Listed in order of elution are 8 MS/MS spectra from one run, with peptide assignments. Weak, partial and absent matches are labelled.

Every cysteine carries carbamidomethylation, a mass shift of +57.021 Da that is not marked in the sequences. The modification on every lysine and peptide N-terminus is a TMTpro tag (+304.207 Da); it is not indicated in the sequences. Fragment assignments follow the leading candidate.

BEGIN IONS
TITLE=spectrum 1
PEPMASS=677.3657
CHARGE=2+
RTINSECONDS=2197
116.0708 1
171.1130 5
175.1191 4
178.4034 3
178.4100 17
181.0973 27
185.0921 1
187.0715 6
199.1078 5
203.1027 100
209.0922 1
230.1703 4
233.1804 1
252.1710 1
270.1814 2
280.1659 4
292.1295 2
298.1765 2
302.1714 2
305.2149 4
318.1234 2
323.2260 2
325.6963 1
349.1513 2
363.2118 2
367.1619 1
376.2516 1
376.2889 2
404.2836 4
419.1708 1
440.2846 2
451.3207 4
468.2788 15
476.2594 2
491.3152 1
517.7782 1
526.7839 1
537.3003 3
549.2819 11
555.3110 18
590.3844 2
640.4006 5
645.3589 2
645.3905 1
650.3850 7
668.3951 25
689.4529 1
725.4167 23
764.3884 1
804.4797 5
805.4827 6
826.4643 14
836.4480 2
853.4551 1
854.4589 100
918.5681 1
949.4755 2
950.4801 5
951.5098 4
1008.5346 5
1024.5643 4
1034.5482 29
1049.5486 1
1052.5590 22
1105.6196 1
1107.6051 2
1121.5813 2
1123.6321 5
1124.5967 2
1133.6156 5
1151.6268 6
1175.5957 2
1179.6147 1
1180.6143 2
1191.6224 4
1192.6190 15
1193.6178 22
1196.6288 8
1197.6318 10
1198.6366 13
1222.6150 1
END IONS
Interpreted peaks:
y2 203.1027
y3 302.1714
b1 468.2788
b2 555.3110
b3 668.3951
b4 725.4167
b5 854.4589
b6 951.5098
b7 1052.5590
b8 1151.6268
y2-H2O 185.0921
b2-H2O 537.3003
b3-H2O 650.3850
b5-H2O 836.4480
b7-H2O 1034.5482
b8-H2O 1133.6156
a1 440.2846
a3 640.4006
a5 826.4643
a7 1024.5643
a8 1123.6321
internal-IG 171.1130
internal-PT-H2O 181.0973
internal-GE 187.0715
internal-PT 199.1078
internal-PTV-H2O 280.1659
internal-PTV 298.1765
whole tag 305.2149
Best candidate: YSIGEPTVPS (prob. 0.99)
Theoretical neutral mass: 1352.7148 Da
Intensity explained: 69%
Protein: Hydroxyacylglutathione hydrolase, mitochondrial (HAGH, Q16775)

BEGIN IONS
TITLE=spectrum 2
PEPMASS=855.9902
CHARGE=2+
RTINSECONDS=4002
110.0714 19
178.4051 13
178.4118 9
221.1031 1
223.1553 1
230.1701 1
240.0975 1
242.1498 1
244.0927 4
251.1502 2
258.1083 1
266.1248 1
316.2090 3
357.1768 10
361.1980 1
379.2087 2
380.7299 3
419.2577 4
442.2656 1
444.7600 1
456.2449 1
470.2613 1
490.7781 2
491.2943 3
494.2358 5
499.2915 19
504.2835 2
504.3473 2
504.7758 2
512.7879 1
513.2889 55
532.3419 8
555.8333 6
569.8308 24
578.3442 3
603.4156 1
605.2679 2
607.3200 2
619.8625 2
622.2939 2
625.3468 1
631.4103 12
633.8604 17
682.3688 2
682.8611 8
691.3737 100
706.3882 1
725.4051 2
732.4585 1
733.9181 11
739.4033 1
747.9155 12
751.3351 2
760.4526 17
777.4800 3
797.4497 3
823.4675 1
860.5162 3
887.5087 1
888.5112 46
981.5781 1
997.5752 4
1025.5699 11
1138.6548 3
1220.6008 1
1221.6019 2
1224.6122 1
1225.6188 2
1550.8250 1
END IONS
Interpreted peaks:
y7 823.4675
b1 419.2577
b2 532.3419
b3 631.4103
b4 760.4526
b5 888.5112
b6 1025.5699
b6 2+ 513.2889
b7 1138.6548
b7 2+ 569.8308
b8 2+ 633.8604
b9 2+ 691.3737
b10 2+ 747.9155
b11 2+ 797.4497
b6-H2O 2+ 504.2835
b6-NH3 2+ 504.7758
b8-NH3 2+ 625.3468
b9-H2O 2+ 682.3688
b9-NH3 2+ 682.8611
b10-NH3 2+ 739.4033
a2 504.3473
a3 603.4156
a4 732.4585
a5 860.5162
a6 997.5752
internal-HI-CO 223.1553
internal-EQ-H2O 240.0975
internal-IQ 242.1498
internal-QD 244.0927
internal-HI 251.1502
internal-EQ 258.1083
internal-QH 266.1248
internal-VEQ 357.1768
internal-QHI 379.2087
internal-QDIV 456.2449
internal-LVEQ 470.2613
internal-VEQH 494.2358
imm H 110.0714
Best candidate: NLVEQHIQDIVV (prob. 0.99)
Theoretical neutral mass: 1709.9637 Da
Intensity explained: 80%
Protein: Dolichyl-diphosphooligosaccharide--protein glycosyltransferase subunit 1 (RPN1, P04843)

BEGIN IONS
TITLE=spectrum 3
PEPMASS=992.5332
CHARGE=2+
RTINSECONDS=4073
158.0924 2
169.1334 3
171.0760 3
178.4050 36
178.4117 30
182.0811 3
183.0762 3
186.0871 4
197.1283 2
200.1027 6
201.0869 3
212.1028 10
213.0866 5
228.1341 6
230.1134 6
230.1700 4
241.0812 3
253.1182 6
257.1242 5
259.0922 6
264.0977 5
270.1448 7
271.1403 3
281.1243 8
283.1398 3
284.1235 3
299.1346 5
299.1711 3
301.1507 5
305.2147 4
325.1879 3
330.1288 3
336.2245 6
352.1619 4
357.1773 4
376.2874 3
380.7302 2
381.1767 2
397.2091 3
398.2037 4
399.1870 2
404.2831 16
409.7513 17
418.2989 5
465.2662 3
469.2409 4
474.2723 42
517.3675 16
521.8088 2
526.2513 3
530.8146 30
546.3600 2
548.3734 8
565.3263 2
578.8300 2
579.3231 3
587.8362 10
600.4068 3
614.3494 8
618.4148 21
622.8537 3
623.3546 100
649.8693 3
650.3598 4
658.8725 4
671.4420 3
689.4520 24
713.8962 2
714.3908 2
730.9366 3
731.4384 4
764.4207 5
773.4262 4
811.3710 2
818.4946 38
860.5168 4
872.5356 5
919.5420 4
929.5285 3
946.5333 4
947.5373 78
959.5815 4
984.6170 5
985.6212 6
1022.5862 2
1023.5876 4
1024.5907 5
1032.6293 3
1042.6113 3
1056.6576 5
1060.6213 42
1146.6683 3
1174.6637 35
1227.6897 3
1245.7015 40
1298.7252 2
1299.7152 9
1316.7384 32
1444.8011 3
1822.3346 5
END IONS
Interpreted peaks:
y1 182.0811
y2 253.1182
b1 404.2831
b2 517.3675
b3 618.4148
b4 689.4520
b5 818.4946
b6 947.5373
b7 1060.6213
b8 1174.6637
b9 1245.7015
b10 1316.7384
b11 1444.8011
b3-H2O 600.4068
b4-H2O 671.4420
b6-H2O 929.5285
b7-H2O 1042.6113
b9-H2O 1227.6897
b10-H2O 1298.7252
b10-NH3 1299.7152
a1 376.2874
a6 919.5420
a7 1032.6293
a8 1146.6683
internal-NA-CO 158.0924
internal-AE-H2O 183.0762
internal-NA 186.0871
internal-AQ 200.1027
internal-AE 201.0869
internal-QT-H2O 212.1028
internal-LN 228.1341
internal-QT 230.1134
internal-EE-H2O 241.0812
internal-NAA 257.1242
internal-EE 259.0922
internal-AAQ 271.1403
internal-AQT-H2O 283.1398
internal-LNA 299.1711
internal-AQT 301.1507
internal-AEE 330.1288
internal-ELN 357.1773
whole tag 305.2147
Best candidate: VLTAEELNAAQTSVAY (prob. 0.99)
Theoretical neutral mass: 1983.0485 Da
Intensity explained: 51%
Protein: Arginine--tRNA ligase, cytoplasmic (RARS1, P54136)

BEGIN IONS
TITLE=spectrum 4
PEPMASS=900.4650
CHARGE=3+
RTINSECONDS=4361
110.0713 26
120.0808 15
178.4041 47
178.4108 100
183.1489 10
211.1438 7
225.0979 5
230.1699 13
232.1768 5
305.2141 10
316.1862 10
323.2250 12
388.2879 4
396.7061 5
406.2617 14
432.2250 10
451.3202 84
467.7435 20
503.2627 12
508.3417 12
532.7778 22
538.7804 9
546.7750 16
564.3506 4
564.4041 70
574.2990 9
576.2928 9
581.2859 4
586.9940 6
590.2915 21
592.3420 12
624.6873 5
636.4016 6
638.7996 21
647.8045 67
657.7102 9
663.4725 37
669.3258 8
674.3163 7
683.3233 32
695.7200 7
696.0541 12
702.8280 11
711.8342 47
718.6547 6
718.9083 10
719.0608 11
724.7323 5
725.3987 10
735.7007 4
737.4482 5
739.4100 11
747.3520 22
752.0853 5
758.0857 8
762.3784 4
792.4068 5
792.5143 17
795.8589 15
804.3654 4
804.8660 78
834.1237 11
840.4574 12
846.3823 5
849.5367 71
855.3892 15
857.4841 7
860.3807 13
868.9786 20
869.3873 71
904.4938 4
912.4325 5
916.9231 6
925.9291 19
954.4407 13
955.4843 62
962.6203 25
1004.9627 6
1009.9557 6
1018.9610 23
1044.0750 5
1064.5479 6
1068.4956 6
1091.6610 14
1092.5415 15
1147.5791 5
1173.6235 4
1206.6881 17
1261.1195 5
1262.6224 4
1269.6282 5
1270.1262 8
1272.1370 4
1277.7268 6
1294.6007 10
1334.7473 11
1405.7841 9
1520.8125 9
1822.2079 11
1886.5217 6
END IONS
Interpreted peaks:
y1 451.3202
y2 564.4041
y3 663.4725
y4 792.5143
y5 849.5367
y6 962.6203
y7 1091.6610
y8 1206.6881
y9 1277.7268
y10 1334.7473
y11 1405.7841
y12 1520.8125
b1 406.2617
b2 592.3420
b3 739.4100
b4 840.4574
b5 955.4843
b6 1092.5415
b6 2+ 546.7750
b7 2+ 590.2915
b8 1294.6007
b8 2+ 647.8045
b9 2+ 683.3233
b10 2+ 711.8342
b11 2+ 747.3520
b12 2+ 804.8660
b13 2+ 869.3873
b14 2+ 925.9291
b15 2+ 954.4407
b16 2+ 1018.9610
b17 2+ 1068.4956
b7-H2O 2+ 581.2859
b8-H2O 2+ 638.7996
b9-H2O 2+ 674.3163
b10-H2O 2+ 702.8280
b12-H2O 2+ 795.8589
b13-H2O 2+ 860.3807
b14-H2O 2+ 916.9231
b16-H2O 2+ 1009.9557
a2 564.3506
a6 1064.5479
internal-HS 225.0979
imm H 110.0713
imm F 120.0808
whole tag 305.2141
Best candidate: TWFTDHSDAGADELGEVIK (prob. 0.99)
Theoretical neutral mass: 2698.3736 Da
Intensity explained: 65%
Protein: Protein SET (SET, Q01105)

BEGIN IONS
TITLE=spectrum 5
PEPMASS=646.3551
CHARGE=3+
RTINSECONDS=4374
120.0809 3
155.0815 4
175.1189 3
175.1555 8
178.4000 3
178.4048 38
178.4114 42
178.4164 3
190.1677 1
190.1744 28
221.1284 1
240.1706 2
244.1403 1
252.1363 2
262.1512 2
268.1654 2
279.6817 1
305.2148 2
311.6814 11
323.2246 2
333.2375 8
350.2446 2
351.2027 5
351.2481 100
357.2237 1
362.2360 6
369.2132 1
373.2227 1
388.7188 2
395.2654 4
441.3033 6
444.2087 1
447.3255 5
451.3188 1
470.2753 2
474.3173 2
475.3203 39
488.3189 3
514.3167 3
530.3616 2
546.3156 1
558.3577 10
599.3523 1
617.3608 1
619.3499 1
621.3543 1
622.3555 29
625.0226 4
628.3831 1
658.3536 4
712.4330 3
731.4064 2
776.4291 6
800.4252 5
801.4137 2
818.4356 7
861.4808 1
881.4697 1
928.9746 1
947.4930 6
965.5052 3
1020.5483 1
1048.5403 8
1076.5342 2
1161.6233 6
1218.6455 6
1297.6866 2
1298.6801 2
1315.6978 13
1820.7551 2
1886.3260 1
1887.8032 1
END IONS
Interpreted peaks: no ion series assigned
Best candidate: no confident match

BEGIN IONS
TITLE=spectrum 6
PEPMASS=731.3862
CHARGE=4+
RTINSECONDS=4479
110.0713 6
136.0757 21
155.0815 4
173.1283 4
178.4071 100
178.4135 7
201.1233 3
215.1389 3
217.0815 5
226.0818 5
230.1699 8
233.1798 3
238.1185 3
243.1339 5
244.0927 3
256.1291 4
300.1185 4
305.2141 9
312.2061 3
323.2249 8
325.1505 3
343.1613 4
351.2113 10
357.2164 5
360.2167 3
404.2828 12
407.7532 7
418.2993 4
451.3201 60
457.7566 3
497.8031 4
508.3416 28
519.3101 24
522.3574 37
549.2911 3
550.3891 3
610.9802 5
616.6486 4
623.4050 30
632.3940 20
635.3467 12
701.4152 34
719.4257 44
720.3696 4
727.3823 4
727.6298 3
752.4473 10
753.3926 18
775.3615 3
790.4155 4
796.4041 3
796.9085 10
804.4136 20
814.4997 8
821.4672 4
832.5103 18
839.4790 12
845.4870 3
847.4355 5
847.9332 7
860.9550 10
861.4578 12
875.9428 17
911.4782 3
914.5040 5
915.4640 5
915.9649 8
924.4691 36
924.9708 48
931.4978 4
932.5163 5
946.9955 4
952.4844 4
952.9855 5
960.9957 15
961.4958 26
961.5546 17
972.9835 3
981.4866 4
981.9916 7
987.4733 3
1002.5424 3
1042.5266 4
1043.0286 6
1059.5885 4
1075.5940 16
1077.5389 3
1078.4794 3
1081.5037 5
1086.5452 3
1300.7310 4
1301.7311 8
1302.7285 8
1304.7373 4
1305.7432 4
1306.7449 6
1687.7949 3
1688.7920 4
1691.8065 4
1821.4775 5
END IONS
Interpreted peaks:
y1 451.3201
y2 522.3574
y3 623.4050
y3 2+ 312.2061
y4 752.4473
y5 839.4790
y6 1002.5424
y11 2+ 753.3926
y12 2+ 796.9085
y13 2+ 847.4355
y14 2+ 875.9428
y15 2+ 924.4691
y16 2+ 981.4866
b1 404.2828
b2 519.3101
b3 632.3940
b4 719.4257
b5 832.5103
b6 961.5546
b7 1075.5940
y5-H2O 821.4672
y15-H2O 2+ 915.4640
y15-NH3 2+ 915.9649
y16-NH3 2+ 972.9835
b4-H2O 701.4152
b5-H2O 814.4997
internal-PG 155.0815
internal-IS-CO 173.1283
internal-IS 201.1233
internal-LE-CO 215.1389
internal-SE 217.0815
internal-EN-H2O 226.0818
internal-PGT-H2O 238.1185
internal-LE 243.1339
internal-EN 244.0927
internal-PGT 256.1291
internal-PGTS 343.1613
imm Y 136.0757
whole tag 305.2141
y13 2+ isotope 847.9332
y15 2+ isotope 924.9708
y16 2+ isotope 981.9916
Best candidate: VDISLENPGTSPALEAYSETAK, carrying a sodium ion in place of a proton (+21.982 Da) at an undetermined site (prob. 0.90)
Protein: Integrin alpha-2 (ITGA2, P17301)

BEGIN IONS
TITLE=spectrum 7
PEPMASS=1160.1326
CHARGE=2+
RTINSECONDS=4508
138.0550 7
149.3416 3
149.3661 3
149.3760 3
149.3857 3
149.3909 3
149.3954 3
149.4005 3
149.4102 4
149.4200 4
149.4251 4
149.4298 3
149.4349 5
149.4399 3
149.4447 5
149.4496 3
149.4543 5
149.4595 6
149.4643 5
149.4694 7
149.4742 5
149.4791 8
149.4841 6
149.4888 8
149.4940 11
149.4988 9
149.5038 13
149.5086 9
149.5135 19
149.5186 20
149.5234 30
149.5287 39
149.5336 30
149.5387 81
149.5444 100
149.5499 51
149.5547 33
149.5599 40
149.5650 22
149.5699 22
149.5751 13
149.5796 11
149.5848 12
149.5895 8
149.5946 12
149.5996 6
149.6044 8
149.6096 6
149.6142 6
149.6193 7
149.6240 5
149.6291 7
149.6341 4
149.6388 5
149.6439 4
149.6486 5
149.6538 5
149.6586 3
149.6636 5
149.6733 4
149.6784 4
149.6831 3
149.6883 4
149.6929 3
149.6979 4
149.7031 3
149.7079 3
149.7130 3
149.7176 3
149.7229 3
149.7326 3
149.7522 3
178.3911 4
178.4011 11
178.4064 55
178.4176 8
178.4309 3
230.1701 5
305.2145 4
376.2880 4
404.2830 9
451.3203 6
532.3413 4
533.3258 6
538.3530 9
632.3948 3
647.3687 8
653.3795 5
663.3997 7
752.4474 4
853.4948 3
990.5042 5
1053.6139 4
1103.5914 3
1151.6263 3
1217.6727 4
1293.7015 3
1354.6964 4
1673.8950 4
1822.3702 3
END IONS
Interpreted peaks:
y1 451.3203
y2 538.3530
y3 653.3795
y4 752.4474
y5 853.4948
y7 1053.6139
b1 404.2830
b2 532.3413
b3 647.3687
b6 990.5042
b7 1103.5914
a1 376.2880
precursor-NH3 2+ 1151.6263
whole tag 305.2145
Best candidate: VQN[Deamidated]DIDIYSLTVDSK (prob. 0.65); or VQ[Deamidated]NDIDIYSLTVDSK (prob. 0.25)
Protein: Inter-alpha-trypsin inhibitor heavy chain H4 (ITIH4, Q3T052)

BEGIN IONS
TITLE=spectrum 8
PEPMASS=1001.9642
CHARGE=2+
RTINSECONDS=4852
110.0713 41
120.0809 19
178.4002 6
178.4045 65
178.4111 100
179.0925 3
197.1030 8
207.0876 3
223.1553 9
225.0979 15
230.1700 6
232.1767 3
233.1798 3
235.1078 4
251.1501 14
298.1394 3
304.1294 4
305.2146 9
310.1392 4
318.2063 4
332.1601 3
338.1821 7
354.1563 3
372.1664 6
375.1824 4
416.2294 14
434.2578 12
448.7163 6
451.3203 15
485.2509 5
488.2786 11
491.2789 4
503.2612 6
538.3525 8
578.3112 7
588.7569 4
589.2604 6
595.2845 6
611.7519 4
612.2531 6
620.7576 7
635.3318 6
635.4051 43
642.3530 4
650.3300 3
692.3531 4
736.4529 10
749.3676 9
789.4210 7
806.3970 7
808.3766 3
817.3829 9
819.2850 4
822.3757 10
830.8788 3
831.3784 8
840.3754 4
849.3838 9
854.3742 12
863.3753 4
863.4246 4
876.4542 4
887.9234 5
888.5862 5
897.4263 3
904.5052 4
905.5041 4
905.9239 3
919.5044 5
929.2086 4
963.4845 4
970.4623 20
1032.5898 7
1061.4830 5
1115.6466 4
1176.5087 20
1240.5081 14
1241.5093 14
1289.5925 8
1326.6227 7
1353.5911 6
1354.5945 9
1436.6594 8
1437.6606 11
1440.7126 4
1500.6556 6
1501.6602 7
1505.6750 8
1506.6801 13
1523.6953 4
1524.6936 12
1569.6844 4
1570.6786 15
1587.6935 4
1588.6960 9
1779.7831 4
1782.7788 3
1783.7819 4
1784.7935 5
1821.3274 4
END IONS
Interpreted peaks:
y3 416.2294
y4 503.2612
y5 650.3300
b1 434.2578
b2 491.2789
b3 578.3112
b4 635.3318
b5 692.3531
b7 806.3970
b8 863.4246
b11 1240.5081
b12 1353.5911
b13 1500.6556
b14 1587.6935
y4-H2O 485.2509
y16-CH4SO 1505.6750
b10-CH4SO 1061.4830
b11-CH4SO 1176.5087
b12-CH4SO 1289.5925
b13-CH4SO 1436.6594
b14-CH4SO 1523.6953
imm H 110.0713
imm F 120.0809
whole tag 305.2146
b11 isotope 1241.5093
b12 isotope 1354.5945
b13-CH4SO isotope 1437.6606
b13 isotope 1501.6602
y16-CH4SO isotope 1506.6801
Best candidate: EGSGGGGGM[Oxidation]DDIFSHIF (prob. 0.95)
Theoretical neutral mass: 2001.9063 Da
Intensity explained: 30%
Protein: DnaJ homolog subfamily A member 2 (DNAJA2, O60884)

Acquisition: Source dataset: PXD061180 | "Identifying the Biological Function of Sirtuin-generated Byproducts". The sample was obtained from Homo sapiens. The sample: strain: HCT116; material: cell lysate; extract: soluble fraction after 48-58 °C heat gradient; multiplexed treatments: water control, O-acetyl-ADP-ribose, ADP-ribose, nicotinamide, NAD, AMP (1 mM each). Peptides were produced with trypsin as the protease. The instrument in this experiment was Orbitrap Fusion Lumos; ions were fragmented by HCD.